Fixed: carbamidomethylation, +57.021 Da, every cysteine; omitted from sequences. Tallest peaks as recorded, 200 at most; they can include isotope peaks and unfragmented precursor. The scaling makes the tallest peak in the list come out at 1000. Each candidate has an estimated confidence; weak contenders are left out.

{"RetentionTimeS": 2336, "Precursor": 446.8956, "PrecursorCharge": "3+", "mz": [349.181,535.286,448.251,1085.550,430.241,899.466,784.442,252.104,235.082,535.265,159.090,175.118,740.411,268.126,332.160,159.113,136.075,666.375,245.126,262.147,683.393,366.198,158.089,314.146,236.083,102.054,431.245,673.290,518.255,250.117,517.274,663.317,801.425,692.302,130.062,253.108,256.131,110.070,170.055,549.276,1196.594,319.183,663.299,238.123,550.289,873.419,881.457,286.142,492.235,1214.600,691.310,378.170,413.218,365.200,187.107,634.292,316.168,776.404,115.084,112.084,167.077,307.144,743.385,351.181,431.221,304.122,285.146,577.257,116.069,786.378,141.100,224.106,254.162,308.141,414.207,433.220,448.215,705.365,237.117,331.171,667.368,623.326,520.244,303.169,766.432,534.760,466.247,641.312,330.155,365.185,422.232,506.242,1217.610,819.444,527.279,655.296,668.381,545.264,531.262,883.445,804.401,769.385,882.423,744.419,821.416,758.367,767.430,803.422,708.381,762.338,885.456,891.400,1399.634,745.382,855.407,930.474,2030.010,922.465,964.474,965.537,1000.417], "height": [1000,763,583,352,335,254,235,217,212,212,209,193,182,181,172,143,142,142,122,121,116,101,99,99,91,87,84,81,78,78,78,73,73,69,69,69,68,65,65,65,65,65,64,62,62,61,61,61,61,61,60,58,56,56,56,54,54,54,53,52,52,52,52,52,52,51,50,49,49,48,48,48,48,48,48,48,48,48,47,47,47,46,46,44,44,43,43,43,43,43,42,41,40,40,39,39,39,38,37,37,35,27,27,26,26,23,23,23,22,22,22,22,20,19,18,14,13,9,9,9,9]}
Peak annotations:
y1	175.118
y2	262.147
y3	349.181
y5	535.286
y9	819.444
b3	256.131
b5	520.244
b6	577.257
b7	634.292
b8	691.310
b9	804.401
y2-NH3	245.126
y3-H2O	331.171
y3-NH3	332.160
y4-H2O	430.241
y4-NH3	431.221
y5-H2O	517.274
y5-NH3	518.255
y6-NH3²⁺	316.168
y8-H2O	744.419
y8-NH3	745.382
y9-H2O	801.425
y10-H2O	964.474
b3-H2O	238.123
b8-H2O	673.290
b9-H2O	786.378
b10-H2O	873.419
a2	141.100
a8	663.317
internal-SV-CO	159.113
internal-SV	187.107
internal-PST	286.142
imm Y	136.075
y4-H2O M+1	431.245
Possible identities:
1) APSTYGGGLSVSSR 99%
Modified residues: none
Elemental formula: C56H91N17O21
Precursor mass error: +5.5 ppm
Matched intensity: 40%
Bond coverage: 9 of 13
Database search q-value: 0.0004
Source protein: Keratin, type I cytoskeletal 16 (KRT16, P08779)
Stretches of unproven order: A1-S3, T4-Y5, S10-V11

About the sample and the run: The biological material was derived from Arabidopsis thaliana. Enzymatic digestion was performed using trypsin.